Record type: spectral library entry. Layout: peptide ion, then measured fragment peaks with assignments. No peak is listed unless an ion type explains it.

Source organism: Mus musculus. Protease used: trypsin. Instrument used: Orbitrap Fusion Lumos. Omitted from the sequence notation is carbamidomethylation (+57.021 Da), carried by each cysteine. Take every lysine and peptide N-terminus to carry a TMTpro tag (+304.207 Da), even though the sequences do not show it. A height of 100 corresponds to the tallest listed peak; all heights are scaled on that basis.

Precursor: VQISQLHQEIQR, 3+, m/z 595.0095
110.071 (I=55) <immonium H>
175.119 (I=38) <y1>
266.124 (I=11) <int(HQ)>
286.151 (I=9) <y2-NH3>
305.214 (I=28) <cleaved tag>
376.287 (I=10) <a1>
404.282 (I=60) <b1>
416.261 (I=19) <y3>
532.341 (I=90) <b2>
545.304 (I=30) <y4>
645.425 (I=26) <b3>
656.336 (I=15) <y5-NH3>
673.362 (I=64) <y5>
714.446 (I=17) <b4-H2O>
732.456 (I=21) <b4>
810.420 (I=100) <y6>
842.502 (I=13) <b5-H2O>
860.514 (I=31) <b5>
923.503 (I=32) <y7>
973.598 (I=16) <b6>
1034.538 (I=11) <y8-NH3>
1051.562 (I=15) <y8>
1138.593 (I=41) <y9>
1251.677 (I=16) <y10>
1367.758 (I=9) <b9>
1379.733 (I=16) <y11>
1783.012 (I=12) <parent>
Est. probability: 99%

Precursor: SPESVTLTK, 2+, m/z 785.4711
199.108 (I=13) <int(PE-CO)>
227.103 (I=11) <int(PE)>
305.214 (I=81) <cleaved tag>
364.251 (I=41) <a1>
392.246 (I=100) <b1>
451.320 (I=70) <y1>
552.367 (I=33) <y2>
618.340 (I=17) <b3>
665.451 (I=15) <y3>
687.364 (I=11) <b4-H2O>
705.373 (I=35) <b4>
766.499 (I=50) <y4>
804.440 (I=35) <b5>
905.489 (I=33) <b6>
Est. probability: 99%